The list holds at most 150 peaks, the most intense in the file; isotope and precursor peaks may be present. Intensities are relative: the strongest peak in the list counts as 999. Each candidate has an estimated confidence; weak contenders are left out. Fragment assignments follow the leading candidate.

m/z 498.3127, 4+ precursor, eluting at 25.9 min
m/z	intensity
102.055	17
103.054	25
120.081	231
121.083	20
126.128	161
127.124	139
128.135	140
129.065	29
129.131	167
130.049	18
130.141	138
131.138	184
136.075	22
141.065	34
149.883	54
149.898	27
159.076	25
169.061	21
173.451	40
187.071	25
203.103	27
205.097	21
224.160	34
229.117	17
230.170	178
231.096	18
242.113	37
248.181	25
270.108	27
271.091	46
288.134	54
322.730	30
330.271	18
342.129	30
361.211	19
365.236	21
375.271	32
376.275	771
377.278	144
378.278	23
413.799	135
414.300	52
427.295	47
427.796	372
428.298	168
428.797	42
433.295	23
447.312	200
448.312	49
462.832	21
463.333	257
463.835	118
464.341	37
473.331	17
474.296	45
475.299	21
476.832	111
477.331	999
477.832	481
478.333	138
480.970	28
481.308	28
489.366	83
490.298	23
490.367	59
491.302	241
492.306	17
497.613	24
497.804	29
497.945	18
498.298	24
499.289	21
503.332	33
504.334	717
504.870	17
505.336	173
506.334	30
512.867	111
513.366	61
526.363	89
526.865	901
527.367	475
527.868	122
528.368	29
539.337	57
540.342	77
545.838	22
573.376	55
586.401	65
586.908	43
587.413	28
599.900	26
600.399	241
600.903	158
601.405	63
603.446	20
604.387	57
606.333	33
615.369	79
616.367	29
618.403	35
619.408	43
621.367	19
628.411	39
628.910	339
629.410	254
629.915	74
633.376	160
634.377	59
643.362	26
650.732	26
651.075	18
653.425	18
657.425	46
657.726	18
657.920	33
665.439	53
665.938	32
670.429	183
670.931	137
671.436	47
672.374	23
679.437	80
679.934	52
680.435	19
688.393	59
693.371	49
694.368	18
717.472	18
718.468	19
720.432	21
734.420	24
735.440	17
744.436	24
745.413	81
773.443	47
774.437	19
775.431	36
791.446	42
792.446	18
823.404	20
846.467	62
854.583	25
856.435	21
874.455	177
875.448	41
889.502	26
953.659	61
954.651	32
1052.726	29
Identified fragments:
y1+ +K[TMT6plex]: 376.275
y2+ +A: 447.312
y2++: 224.160
y3+ +G: 504.334
y4+ +E: 633.376
y5+ +T: 734.420
y6+ +G: 791.446
b2++ +[TMT6plex]-K[TMT6plex]G: 322.730
b4+ +PL: 854.583
b4++: 427.796
b5+ +V: 953.659
b5++: 477.331
b6+ +V: 1052.726
b6++: 526.865
b7++ +F: 600.399
b8++ +G: 628.910
b9++ +T: 679.437
y4-H2O+: 615.369
b9-H2O++: 670.429
b10-NH3++: 735.440
internal-GA: 129.065
internal-GT-H2O: 141.065
internal-GT: 159.076
internal-EG-H2O: 169.061
internal-EG: 187.071
internal-TE-CO: 203.103
internal-FG: 205.097
internal-TE: 231.096
imm(E): 102.055
imm(F): 120.081
tag ion: 230.170
reporter: 126.128
reporter: 127.124
reporter: 128.135
reporter: 129.131
reporter: 130.141
reporter: 131.138
imm(F) isotope: 121.083
y1+ isotope: 377.278
y1+ 2nd isotope: 378.278
b4++ isotope: 428.298
b4++ 2nd isotope: 428.797
y2+ isotope: 448.312
b5++ isotope: 477.832
b5++ 2nd isotope: 478.333
y3+ isotope: 505.336
b6++ isotope: 527.367
b6++ 2nd isotope: 527.868
b6++ 3rd isotope: 528.368
b7++ isotope: 600.903
b7++ 2nd isotope: 601.405
y4-H2O+ isotope: 616.367
b8++ isotope: 629.410
b8++ 2nd isotope: 629.915
y4+ isotope: 634.377
b9-H2O++ isotope: 670.931
b9-H2O++ 2nd isotope: 671.436
b9++ isotope: 679.934
b9++ 2nd isotope: 680.435
y6+ isotope: 792.446
Assignment: [TMT6plex]-K[TMT6plex]GPLVVFGTEGAK[TMT6plex]
Match probability: 99%
Lower-ranked matches: nothing close
Mods: a TMT 6/10/11-plex tag on the N-terminus, a TMT 6/10/11-plex tag on K1 and a TMT 6/10/11-plex tag on K13
Calculated mass: 1989.2231 Da
Precursor error: -0.7 ppm
Matched intensity: 71%
Cleavages seen: 10 of 12
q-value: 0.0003
Stretches of unproven order: K1-G2, P3-L4

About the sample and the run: The sample under study is from Arabidopsis thaliana. Experimental condition: material: seedling. Protease: trypsin. The instrument in this experiment was Q Exactive; ions were fragmented by HCD.